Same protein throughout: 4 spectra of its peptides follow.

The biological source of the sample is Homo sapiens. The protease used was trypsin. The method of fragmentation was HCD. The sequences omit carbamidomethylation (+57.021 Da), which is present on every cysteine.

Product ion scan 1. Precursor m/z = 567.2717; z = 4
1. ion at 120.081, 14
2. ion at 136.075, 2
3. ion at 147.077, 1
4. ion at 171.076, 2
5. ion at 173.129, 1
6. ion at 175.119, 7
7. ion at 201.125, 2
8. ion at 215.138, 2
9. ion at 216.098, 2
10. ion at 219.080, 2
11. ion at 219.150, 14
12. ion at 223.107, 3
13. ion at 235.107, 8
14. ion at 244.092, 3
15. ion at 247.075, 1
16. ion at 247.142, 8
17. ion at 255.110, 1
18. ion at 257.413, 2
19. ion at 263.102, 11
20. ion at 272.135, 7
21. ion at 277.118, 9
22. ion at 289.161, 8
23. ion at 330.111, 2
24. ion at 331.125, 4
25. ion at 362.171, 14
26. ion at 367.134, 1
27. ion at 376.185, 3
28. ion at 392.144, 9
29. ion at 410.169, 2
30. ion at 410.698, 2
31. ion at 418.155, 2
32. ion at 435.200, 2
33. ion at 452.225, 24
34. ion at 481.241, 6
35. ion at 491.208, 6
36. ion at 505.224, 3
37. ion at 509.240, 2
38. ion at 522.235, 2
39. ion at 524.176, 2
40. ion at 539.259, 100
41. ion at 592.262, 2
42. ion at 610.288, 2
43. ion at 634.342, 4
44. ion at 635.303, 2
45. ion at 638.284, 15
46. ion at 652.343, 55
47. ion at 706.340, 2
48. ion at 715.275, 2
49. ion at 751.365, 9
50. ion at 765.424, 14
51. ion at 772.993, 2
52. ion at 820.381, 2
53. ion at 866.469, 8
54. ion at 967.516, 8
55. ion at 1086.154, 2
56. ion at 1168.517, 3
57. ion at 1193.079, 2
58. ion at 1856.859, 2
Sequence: VFDFELSSQDMTTLLSYNR (near certain, 99%)
Fragment assignments:
m/z 120.081: imm F
m/z 136.075: imm Y
m/z 173.129: internal-LS-CO
m/z 175.119: y1
m/z 201.125: internal-LS
m/z 215.138: internal-TL
m/z 216.098: internal-SQ
m/z 219.080: internal-DM-CO
m/z 219.150: a2
m/z 235.107: internal-FD-CO
m/z 244.092: internal-QD
m/z 247.075: internal-DM
m/z 247.142: b2
m/z 263.102: internal-FD
m/z 272.135: y2-NH3
m/z 277.118: internal-FE
m/z 289.161: y2
m/z 331.125: internal-SQD
m/z 362.171: b3
m/z 392.144: internal-DFE
m/z 410.169: internal-FDF
m/z 418.155: internal-SSQD
m/z 435.200: y3-NH3
m/z 452.225: y3
m/z 481.241: a4
m/z 509.240: b4
m/z 522.235: y4-NH3
m/z 539.259: y4
m/z 610.288: a5
m/z 638.284: b5
m/z 652.343: y5
m/z 751.365: b6
m/z 765.424: y6
m/z 820.381: b7-H2O
m/z 866.469: y7
m/z 967.516: y8
m/z 1168.517: b10

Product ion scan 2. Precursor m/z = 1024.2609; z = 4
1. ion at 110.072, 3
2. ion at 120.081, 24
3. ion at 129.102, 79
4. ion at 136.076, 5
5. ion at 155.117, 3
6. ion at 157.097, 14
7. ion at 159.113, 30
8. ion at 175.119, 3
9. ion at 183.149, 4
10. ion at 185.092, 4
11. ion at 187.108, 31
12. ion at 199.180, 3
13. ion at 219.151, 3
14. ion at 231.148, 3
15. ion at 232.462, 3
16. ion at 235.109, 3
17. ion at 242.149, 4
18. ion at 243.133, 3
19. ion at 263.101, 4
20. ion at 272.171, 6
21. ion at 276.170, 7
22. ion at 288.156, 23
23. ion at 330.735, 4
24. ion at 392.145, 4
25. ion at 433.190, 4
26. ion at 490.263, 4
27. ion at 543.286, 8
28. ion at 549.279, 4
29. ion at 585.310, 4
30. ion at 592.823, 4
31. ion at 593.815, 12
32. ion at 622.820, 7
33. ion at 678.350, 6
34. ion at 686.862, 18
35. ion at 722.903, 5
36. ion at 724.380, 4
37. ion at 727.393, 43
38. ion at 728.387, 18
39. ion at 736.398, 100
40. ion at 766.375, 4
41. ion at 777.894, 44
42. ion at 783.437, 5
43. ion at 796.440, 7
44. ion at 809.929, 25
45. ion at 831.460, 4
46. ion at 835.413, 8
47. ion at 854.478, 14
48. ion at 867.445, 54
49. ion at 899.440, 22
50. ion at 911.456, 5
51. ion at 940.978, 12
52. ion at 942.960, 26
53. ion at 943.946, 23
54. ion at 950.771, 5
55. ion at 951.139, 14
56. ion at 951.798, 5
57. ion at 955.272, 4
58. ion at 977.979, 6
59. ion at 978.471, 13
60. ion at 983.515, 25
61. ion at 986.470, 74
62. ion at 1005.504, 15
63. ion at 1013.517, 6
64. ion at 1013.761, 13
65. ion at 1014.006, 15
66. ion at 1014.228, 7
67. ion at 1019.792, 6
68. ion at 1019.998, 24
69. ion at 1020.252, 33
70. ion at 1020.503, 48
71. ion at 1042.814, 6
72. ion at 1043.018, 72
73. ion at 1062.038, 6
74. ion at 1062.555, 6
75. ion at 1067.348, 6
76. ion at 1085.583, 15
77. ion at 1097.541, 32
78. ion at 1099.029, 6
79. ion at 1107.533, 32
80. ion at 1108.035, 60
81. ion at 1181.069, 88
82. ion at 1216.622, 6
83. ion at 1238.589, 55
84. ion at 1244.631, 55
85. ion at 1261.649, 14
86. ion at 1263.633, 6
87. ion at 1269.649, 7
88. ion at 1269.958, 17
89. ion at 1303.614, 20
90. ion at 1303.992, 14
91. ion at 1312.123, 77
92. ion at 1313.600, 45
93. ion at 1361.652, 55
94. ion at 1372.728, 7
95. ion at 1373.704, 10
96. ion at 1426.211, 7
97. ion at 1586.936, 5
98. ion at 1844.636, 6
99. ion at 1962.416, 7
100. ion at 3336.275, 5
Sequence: SVTPERIAENFKVFDFELSSQDMTTLLSYNRNWR (near certain, 99%)
Fragment assignments:
m/z 120.081: imm F
m/z 136.076: imm Y
m/z 159.113: a2
m/z 175.119: y1
m/z 187.108: b2
m/z 235.109: internal-FD-CO
m/z 243.133: internal-EL
m/z 263.101: internal-FD
m/z 276.170: internal-FK
m/z 288.156: b3
m/z 392.145: internal-DFE
m/z 490.263: internal-KVFD
m/z 549.279: b10(2+)
m/z 622.820: b11(2+)
m/z 678.350: b12-NH3(2+)
m/z 686.862: b12(2+)
m/z 727.393: b13-H2O(2+)
m/z 736.398: b13(2+)
m/z 766.375: b20(3+)
m/z 777.894: y12(2+)
m/z 783.437: b7
m/z 809.929: b14(2+)
m/z 835.413: y13(2+)
m/z 854.478: b8
m/z 867.445: b15(2+)
m/z 899.440: y14(2+)
m/z 940.978: b16(2+)
m/z 942.960: y15(2+)
m/z 978.471: y7-NH3
m/z 983.515: b9
m/z 986.470: y16(2+)
m/z 1005.504: b17(2+)
m/z 1019.998: prec-NH3(4+)
m/z 1020.252: prec-NH3(4+) M+1
m/z 1020.503: prec-NH3(4+) M+2
m/z 1043.018: y17(2+)
m/z 1062.038: b18(2+)
m/z 1097.541: b10
m/z 1099.029: y18-NH3(2+)
m/z 1107.533: y18(2+)
m/z 1108.035: y18(2+) M+1
m/z 1181.069: y19(2+)
m/z 1238.589: y20(2+)
m/z 1244.631: b11
m/z 1269.649: y31(3+)
m/z 1303.614: y21-NH3(2+)
m/z 1312.123: y21(2+)
m/z 1361.652: y22(2+)
m/z 1372.728: b12

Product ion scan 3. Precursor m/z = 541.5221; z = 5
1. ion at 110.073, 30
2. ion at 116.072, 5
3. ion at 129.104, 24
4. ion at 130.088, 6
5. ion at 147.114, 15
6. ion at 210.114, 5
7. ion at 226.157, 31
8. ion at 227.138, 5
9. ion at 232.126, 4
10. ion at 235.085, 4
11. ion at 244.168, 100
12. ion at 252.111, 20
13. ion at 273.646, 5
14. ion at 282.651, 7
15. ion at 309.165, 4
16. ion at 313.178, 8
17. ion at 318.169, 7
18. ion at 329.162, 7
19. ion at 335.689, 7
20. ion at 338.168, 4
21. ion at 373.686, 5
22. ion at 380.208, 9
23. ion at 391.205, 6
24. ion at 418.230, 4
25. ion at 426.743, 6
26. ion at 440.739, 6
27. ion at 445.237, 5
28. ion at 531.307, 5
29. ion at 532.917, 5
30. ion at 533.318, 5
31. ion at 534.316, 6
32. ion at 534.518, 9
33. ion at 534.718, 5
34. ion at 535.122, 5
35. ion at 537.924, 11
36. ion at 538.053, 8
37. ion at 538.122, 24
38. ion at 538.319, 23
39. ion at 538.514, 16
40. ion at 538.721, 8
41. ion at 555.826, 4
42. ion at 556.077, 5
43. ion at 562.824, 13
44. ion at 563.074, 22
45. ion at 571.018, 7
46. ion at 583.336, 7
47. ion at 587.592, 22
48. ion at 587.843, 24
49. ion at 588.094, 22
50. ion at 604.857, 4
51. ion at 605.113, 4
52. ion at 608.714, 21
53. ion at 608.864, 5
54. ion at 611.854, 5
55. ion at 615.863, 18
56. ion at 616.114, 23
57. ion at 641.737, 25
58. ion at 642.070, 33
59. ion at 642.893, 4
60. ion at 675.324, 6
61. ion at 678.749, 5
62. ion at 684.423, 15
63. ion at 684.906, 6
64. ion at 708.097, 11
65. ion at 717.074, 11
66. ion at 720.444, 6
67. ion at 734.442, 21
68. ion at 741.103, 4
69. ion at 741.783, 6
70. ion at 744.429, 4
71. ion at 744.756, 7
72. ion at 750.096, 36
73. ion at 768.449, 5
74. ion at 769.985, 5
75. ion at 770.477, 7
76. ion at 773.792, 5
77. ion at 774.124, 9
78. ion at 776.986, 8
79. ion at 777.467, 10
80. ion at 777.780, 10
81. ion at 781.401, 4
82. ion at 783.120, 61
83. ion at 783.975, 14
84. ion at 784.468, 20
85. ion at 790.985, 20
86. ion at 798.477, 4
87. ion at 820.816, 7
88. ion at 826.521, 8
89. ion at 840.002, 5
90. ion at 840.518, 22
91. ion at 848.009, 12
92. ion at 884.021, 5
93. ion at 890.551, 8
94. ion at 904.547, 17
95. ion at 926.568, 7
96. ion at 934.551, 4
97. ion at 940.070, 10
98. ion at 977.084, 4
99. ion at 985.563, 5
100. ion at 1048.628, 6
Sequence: HNKTTAQVLIRFPMQRNLVVIPK (near certain, 99%)
Fragment assignments:
m/z 110.073: imm H
m/z 129.104: y1-H2O
m/z 130.088: y1-NH3
m/z 147.114: y1
m/z 226.157: y2-H2O
m/z 227.138: y2-NH3
m/z 232.126: b4-H2O(2+)
m/z 235.085: b2-NH3
m/z 244.168: y2
m/z 252.111: b2
m/z 282.651: b5-H2O(2+)
m/z 318.169: b6-H2O(2+)
m/z 380.208: b3
m/z 391.205: b7(2+)
m/z 440.739: b8(2+)
m/z 533.318: y13(3+)
m/z 537.924: prec-H2O(5+)
m/z 538.122: prec-NH3(5+)
m/z 538.319: prec-NH3(5+) M+1
m/z 571.018: y14(3+)
m/z 608.714: y15(3+)
m/z 641.737: y16(3+)
m/z 642.070: y16(3+) M+1
m/z 684.423: y17(3+)
m/z 708.097: y18(3+)
m/z 717.074: b18(3+)
m/z 741.783: y19(3+)
m/z 750.096: b19(3+)
m/z 781.401: b7
m/z 783.120: b20(3+)
m/z 820.816: b21(3+)

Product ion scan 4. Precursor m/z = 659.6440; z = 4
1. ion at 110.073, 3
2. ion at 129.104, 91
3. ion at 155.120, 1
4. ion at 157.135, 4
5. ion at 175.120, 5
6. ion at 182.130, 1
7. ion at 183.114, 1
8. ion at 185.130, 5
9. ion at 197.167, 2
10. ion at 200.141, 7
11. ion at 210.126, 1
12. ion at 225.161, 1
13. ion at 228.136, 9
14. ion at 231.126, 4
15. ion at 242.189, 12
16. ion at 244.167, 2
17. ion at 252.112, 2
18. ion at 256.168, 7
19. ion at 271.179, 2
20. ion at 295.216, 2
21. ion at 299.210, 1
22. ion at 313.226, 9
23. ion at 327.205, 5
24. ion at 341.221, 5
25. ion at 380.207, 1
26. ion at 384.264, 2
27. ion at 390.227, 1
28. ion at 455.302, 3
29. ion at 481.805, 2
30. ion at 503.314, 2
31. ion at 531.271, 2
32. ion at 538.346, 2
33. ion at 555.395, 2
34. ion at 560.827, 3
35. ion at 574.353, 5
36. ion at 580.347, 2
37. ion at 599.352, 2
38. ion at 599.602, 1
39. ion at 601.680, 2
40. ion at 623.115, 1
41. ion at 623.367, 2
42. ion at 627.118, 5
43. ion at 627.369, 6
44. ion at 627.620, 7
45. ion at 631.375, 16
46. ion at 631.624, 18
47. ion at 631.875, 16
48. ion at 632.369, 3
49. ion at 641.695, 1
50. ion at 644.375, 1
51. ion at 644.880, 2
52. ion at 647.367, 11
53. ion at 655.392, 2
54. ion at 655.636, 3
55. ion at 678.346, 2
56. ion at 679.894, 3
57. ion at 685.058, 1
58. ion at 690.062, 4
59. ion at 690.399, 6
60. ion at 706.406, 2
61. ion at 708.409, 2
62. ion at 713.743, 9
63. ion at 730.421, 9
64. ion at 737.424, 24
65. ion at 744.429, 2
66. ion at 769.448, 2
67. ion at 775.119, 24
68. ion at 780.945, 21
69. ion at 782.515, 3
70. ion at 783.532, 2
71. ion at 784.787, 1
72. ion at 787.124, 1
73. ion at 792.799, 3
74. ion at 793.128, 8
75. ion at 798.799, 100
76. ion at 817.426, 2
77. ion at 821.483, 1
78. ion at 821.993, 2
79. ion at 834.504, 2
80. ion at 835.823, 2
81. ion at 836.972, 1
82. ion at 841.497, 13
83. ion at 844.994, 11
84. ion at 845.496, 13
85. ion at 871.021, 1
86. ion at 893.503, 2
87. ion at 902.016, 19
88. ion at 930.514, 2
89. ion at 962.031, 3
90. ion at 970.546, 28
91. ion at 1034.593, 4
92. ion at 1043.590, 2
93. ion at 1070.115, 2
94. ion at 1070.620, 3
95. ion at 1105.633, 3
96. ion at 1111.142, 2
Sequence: IKAIAAKHNKTTAQVLIRFPMQR (near certain, 99%)
Fragment assignments:
m/z 110.073: imm H
m/z 157.135: internal-AI-CO
m/z 175.120: y1
m/z 185.130: internal-AI
m/z 200.141: internal-KA
m/z 225.161: b2-NH3
m/z 228.136: internal-QV
m/z 242.189: b2
m/z 252.112: internal-HN
m/z 256.168: internal-AIA
m/z 271.179: internal-AAK
m/z 295.216: b3-H2O
m/z 313.226: b3
m/z 327.205: internal-AIAA
m/z 341.221: internal-QVL
m/z 380.207: internal-KHN
m/z 384.264: internal-KAIA
m/z 531.271: y4
m/z 538.346: b10(2+)
m/z 580.347: y9(2+)
m/z 599.352: y21(4+)
m/z 599.602: y21(4+) M+1
m/z 601.680: y15(3+)
m/z 631.375: y22(4+)
m/z 631.624: y22(4+) M+1
m/z 631.875: y22(4+) M+2
m/z 644.375: y10(2+)
m/z 644.880: y10(2+) M+1
m/z 647.367: y16(3+)
m/z 655.392: prec-NH3(4+)
m/z 678.346: y5
m/z 679.894: y11(2+)
m/z 690.062: y17(3+)
m/z 690.399: y17(3+) M+1
m/z 713.743: y18(3+)
m/z 730.421: y12(2+)
m/z 737.424: y19(3+)
m/z 775.119: y20(3+)
m/z 780.945: y13(2+)
m/z 798.799: y21(3+)
m/z 817.426: y6-NH3
m/z 841.497: y22(3+)
m/z 844.994: y14(2+)
m/z 845.496: y14(2+) M+1
m/z 893.503: y15-NH3(2+)
m/z 902.016: y15(2+)
m/z 930.514: y7-NH3
m/z 962.031: y16-NH3(2+)
m/z 970.546: y16(2+)
m/z 1034.593: y17(2+)
m/z 1043.590: y8-NH3
m/z 1070.115: y18(2+)
m/z 1070.620: y18(2+) M+1
m/z 1105.633: y19(2+)

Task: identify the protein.
Aldo-keto reductase family 1 member B1 (AKR1B1, P15121).

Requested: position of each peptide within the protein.
IKAIAAKHNKTTAQVLIRFPMQR (234-256), HNKTTAQVLIRFPMQRNLVVIPK (241-263), SVTPERIAENFKVFDFELSSQDMTTLLSYNRNWR (264-297), VFDFELSSQDMTTLLSYNR (276-294).

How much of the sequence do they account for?
64 of 316 amino acid residues (20%).